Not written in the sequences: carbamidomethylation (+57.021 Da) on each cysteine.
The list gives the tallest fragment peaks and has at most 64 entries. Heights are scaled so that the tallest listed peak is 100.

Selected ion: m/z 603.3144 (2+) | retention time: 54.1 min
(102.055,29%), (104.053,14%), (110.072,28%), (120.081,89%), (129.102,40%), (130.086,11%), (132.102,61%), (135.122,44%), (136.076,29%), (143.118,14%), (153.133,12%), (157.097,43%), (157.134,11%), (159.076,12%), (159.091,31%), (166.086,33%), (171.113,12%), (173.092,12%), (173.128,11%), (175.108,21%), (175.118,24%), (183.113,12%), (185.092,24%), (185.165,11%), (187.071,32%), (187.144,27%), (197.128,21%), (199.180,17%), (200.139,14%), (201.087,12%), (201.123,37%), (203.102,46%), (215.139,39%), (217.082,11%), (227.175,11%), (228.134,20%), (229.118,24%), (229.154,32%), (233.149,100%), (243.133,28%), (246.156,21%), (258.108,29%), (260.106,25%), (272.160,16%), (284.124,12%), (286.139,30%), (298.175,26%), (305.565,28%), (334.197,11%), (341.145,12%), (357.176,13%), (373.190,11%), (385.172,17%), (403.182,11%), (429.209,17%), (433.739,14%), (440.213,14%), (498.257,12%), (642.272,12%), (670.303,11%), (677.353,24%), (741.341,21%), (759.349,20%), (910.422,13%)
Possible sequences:
* VGEATETALTTL | 0.99
Share of listed intensity explained: 31% | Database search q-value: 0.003 | Observed mass: 1204.614 Da | Termini: one end was not made by the enzyme
Identified fragments: y2+ = 233.149 | y1+ = 132.102 | b2+ = 157.097 | a2+ = 129.102 | y2-H2O+ = 215.139 | b3+ = 286.139 | internal-GEA = 258.108 | imm. E = 102.055 | b8-H2O+ = 741.341 | b8+ = 759.349 | b5-H2O+ = 440.213 | b4+ = 357.176 | y3+ = 334.197 | b7-H2O+ = 670.303 | internal-ATET = 403.182

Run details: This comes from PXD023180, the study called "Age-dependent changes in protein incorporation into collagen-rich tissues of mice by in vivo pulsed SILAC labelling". The specimen is from Mus musculus. Conditions of this sample: treatment: pulsed SILAC heavy lysine diet. Proteolysis was carried out with trypsin. Fragmentation mode: HCD.